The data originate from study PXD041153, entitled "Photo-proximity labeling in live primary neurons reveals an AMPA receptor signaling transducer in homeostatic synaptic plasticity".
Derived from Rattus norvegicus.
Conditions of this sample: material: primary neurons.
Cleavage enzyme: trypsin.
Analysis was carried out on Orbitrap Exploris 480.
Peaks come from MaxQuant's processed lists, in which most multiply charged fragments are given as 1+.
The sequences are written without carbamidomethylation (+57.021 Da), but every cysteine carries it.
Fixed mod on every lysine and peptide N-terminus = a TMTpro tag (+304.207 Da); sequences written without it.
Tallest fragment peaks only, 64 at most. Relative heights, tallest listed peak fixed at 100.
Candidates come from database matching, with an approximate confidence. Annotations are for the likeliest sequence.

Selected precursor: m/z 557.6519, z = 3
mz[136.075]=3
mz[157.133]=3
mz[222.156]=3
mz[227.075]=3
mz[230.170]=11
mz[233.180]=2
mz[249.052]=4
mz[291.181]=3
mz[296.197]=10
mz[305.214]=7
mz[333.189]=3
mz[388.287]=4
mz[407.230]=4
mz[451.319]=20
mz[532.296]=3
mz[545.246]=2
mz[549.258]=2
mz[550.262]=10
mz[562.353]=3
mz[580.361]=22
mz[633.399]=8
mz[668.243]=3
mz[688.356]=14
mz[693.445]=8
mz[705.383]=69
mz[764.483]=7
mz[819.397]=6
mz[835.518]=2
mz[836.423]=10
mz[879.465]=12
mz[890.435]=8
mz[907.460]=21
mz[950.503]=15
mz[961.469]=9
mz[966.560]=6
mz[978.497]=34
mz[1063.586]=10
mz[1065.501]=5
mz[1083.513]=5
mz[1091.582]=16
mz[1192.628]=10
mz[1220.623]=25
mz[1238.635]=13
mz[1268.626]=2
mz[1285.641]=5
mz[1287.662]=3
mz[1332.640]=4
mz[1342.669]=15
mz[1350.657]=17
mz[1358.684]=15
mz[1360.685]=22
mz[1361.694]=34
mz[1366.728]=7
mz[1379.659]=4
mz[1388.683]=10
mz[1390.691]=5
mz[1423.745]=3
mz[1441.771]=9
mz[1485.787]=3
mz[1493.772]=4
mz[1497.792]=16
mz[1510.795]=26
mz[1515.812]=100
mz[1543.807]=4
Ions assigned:
451.32 → y1
580.36 → y2
693.45 → y3
764.48 → y4
835.52 → y5
966.56 → y6
705.38 → b3
836.42 → b4
907.46 → b5
978.50 → b6
1091.58 → b7
1220.62 → b8
562.35 → y2-H2O
532.30 → y7-H2O 2+
1192.63 → y8-H2O
688.36 → b3-NH3
819.40 → b4-NH3
890.44 → b5-NH3
961.47 → b6-NH3
879.47 → a5
950.50 → a6
1063.59 → a7
305.21 → whole tag
Putative IDs:
- REDMAALEK | 0.99
Modifications: only the fixed ones
Monoisotopic mass: 1669.9318 Da
Intensity explained: 45%
Bonds covered: 6 of 8
Termini: one end was not made by the enzyme